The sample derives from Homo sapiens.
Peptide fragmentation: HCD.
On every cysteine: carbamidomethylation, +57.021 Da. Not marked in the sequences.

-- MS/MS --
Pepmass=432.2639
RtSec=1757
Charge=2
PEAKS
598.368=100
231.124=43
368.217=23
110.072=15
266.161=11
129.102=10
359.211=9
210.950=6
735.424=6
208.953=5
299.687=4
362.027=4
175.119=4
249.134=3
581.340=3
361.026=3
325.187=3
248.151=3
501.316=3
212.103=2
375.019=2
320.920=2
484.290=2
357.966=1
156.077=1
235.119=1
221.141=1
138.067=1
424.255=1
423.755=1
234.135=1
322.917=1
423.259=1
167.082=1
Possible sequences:
  KHPNIVR: 0.75
  KHPNLVR: 0.25
Measured neutral mass: 862.513 Da
Marked peaks for the first candidate: 598.368: y5 | 368.217: y6^2+ | 110.072: imm(H) | 266.161: b2 | 735.424: y6 | 299.687: y5^2+ | 175.119: y1 | 249.134: b2-NH3 | 581.340: y5-NH3 | 325.187: internal PNI | 248.151: b2-H2O | 501.316: y4 | 212.103: internal PN | 484.290: y4-NH3 | 235.119: internal HP | 424.255: internal PNIV | 423.755: parent-NH3^2+ | 423.259: parent-H2O^2+